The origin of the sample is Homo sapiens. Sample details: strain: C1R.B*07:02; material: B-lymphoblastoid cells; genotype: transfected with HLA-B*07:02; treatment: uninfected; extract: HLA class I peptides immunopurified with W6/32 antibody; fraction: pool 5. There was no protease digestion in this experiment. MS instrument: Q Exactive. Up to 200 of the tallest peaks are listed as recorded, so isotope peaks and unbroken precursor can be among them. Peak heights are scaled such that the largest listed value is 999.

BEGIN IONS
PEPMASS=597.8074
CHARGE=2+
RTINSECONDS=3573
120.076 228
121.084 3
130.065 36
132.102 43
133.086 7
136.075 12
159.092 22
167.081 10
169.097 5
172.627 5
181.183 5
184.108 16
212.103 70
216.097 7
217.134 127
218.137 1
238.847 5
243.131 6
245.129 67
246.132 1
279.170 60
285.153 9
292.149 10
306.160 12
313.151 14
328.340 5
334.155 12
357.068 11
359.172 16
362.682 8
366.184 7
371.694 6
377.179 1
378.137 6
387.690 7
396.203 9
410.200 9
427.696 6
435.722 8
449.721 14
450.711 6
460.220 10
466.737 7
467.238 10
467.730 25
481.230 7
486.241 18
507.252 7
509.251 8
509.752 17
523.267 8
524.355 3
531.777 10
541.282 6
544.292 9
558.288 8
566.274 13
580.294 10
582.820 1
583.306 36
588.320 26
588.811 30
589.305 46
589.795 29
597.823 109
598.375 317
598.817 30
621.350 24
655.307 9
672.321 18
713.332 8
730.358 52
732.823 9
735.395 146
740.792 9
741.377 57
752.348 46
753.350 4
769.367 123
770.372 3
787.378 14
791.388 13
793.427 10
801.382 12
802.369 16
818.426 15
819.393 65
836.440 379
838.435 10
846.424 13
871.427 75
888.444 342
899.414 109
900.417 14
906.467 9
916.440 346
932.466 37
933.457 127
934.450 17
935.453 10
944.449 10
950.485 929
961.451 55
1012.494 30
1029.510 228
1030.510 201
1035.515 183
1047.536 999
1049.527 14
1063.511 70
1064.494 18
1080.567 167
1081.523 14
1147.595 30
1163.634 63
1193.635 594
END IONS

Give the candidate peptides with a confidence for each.
FPNTNRWFL (confidence 99%)

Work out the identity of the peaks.
132.102 [y1 +L] | 279.170 [y2 +F] | 621.350 [y4 +RW] | 735.395 [y5 +N] | 836.440 [y6 +T] | 950.485 [y7 +N] | 1047.536 [y8 +P] | 245.129 [b2 +FP] | 359.172 [b3 +N] | 460.220 [b4 +T] | 730.358 [b6 +NR] | 916.440 [b7 +W] | 1063.511 [b8 +F] | 818.426 [y6-H2O] | 932.466 [y7-H2O] | 933.457 [y7-NH3] | 466.737 [y7-H2O^2] | 713.332 [b6-NH3] | 899.414 [b7-NH3] | 449.721 [b7-H2O^2] | 217.134 [a2] | 888.444 [a7] | 1035.515 [a8] | 184.108 [PN-CO internal] | 212.103 [PN internal] | 216.097 [NT internal] | 306.160 [WF-CO internal] | 313.151 [PNT internal] | 334.155 [WF internal] | 486.241 [NTNR internal] | 159.092 [immonium W] | 218.137 [a2 13C] | 246.132 [b2 13C] | 900.417 [b7-NH3 13C]

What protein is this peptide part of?
Elongation factor 1-gamma (EEF1G, P26641), residues 184 to 192.

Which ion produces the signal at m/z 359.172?
The peak at m/z 359.172 belongs to b3, i.e. the first 3 residues (FPN), charge 1+.